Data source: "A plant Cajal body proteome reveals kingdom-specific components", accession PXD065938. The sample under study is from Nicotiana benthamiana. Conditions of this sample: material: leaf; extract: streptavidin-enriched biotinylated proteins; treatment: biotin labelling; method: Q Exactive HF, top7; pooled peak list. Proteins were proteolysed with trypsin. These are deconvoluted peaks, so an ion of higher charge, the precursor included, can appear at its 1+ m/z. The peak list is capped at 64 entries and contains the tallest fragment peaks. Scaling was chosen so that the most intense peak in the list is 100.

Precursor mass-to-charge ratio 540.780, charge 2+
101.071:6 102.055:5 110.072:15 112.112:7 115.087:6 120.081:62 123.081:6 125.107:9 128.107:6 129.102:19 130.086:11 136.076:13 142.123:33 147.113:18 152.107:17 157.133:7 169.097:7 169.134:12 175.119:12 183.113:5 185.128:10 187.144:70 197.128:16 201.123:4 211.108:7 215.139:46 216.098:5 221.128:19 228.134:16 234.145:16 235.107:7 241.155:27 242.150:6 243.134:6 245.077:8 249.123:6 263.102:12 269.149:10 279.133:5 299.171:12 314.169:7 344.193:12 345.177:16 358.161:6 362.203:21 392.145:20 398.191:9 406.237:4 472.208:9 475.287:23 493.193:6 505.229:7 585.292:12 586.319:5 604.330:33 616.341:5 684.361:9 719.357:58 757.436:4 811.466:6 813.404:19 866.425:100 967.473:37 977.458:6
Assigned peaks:
147.113  y1
234.145  y2
475.287  y4
604.330  y5
866.425  y7
967.473  y8
215.139  b2
362.203  b3
719.357  b6
129.102  y1-18
130.086  y1-17
345.177  y3-17
586.319  y5-18
197.128  b2-18
344.193  b3-18
187.144  a2
216.098  internal-QS
221.128  internal-TF-28
235.107  internal-FD-28
242.150  internal-IQ
243.134  internal-EI
245.077  internal-DE
249.123  internal-TF
263.102  internal-FD
358.161  internal-DEI
392.145  internal-FDE
493.193  internal-TFDE
505.229  internal-FDEI
101.071  immonium Q
102.055  immonium E
120.081  immonium F
Assignment: LTFDEIQSK
Confidence: 0.99
Modified residues: none
Molecular formula: C48H77N11O17
Theoretical neutral mass: 1079.5499 Da
Cleavages seen: 8 of 8
Measured neutral mass: 1079.545 Da